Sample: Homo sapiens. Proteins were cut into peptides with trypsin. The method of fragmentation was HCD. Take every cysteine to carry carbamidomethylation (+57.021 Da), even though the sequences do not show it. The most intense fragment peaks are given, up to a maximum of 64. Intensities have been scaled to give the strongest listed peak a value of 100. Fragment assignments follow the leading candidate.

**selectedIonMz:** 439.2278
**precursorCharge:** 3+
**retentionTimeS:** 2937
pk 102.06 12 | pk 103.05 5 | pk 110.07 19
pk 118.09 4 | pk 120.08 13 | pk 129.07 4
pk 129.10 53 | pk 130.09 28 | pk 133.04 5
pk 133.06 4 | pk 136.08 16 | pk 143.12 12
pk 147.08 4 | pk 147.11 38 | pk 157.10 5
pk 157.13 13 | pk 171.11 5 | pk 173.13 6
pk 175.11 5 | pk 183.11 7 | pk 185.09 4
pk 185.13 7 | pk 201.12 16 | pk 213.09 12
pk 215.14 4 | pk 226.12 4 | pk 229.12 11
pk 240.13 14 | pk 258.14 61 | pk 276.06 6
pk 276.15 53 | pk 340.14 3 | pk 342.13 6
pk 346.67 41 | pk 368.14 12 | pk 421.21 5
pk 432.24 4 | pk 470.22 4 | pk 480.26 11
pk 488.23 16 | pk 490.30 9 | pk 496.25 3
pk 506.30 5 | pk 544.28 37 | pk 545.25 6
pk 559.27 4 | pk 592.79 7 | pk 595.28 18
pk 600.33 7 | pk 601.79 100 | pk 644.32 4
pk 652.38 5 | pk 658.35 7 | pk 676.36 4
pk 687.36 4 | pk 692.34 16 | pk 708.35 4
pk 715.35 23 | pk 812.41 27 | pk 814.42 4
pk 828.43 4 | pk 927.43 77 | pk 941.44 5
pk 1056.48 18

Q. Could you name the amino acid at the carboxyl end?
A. The residue is lysine (K).

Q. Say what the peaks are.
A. 601.79 y10++, 258.14 y2-H2O, 129.10 y1-H2O, 276.15 y2, 147.11 y1, 544.28 y9++, 130.09 y1-NH3, 201.12 a2, 488.23 y4, 213.09 int(PD), 102.06 Imm-E, 143.12 int(VA-CO), 229.12 b2, 592.79 y10-H2O++, 545.25 int(DCIR), 342.13 int(PDE), 276.06 int(DC), 171.11 int(VA), 133.04 Imm-C(cam), 185.09 int(PD-CO), 559.27 y5, 470.22 y4-H2O, 828.43 b7

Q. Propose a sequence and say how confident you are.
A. IDCIRVAPDEK (confidence 99%)

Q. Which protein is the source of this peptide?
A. Prolyl endopeptidase-like (PREPL, Q4J6C6), residues 158 to 168.

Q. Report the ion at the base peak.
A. m/z 601.79 corresponds to y10++, i.e. the last 10 residues (DCIRVAPDEK), charge 2+.

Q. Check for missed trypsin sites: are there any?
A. Missed after R5; count 1.

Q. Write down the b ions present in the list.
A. b2 and b7.